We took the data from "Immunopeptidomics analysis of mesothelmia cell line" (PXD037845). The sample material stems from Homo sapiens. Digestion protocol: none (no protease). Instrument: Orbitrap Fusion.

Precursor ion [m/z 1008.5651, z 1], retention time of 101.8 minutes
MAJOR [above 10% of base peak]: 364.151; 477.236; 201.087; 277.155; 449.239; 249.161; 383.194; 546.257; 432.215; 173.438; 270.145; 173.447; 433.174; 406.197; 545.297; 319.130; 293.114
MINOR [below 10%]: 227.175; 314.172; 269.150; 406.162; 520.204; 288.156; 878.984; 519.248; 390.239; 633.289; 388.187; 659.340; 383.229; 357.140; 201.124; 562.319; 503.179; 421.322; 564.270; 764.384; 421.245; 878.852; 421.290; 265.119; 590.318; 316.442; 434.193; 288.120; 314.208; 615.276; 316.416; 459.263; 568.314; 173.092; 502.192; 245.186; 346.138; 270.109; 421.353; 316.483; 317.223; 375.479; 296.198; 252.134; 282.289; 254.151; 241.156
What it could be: {"AEYLLSSLI": "medium", "AEYILSSLI": "very low"}
Identified fragments under the best match: b3 364.151; b4 477.236; b2 201.087; a4 449.239; int(LSS-H2O) 270.145; int(EYL) 406.197; y2-H2O 227.175; int(LSS) 288.156; int(YLL) 390.239; int(EYL-H2O) 388.187; b6-H2O 659.340; b7 764.384; b5 590.318; y3-H2O 314.208; a2 173.092; y2 245.186